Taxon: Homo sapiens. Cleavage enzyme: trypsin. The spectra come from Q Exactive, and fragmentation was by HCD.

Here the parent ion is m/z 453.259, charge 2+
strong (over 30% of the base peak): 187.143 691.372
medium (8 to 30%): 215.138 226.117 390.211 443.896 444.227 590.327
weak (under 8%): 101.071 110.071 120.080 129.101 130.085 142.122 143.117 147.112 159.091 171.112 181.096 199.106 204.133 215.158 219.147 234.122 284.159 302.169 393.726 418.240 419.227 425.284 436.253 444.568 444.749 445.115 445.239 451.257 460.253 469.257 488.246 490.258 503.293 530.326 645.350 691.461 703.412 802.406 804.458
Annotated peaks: 147.112 (y1 +K), 204.133 (y2 +G), 390.211 (y3 +W), 503.293 (y4 +L), 590.327 (y5 +S), 691.372 (y6 +T), 804.458 (y7 +I), 215.138 (b2 +TI), 129.101 (y1-H2O), 130.085 (y1-NH3), 393.726 (y7-H2O²⁺), 187.143 (a2), 284.159 (int(ITS-H2O)), 302.169 (int(ITS)), 488.246 (int(TSLW)), 159.091 (imm(W))
Call: TITSLWGK (prob. 0.99)
Mods: none | Calculated monoisotopic mass: 904.5018 Da | Backbone bonds with an ion: 7 of 7 | Specificity: one end was not made by the enzyme | Residues whose order the peaks leave open: none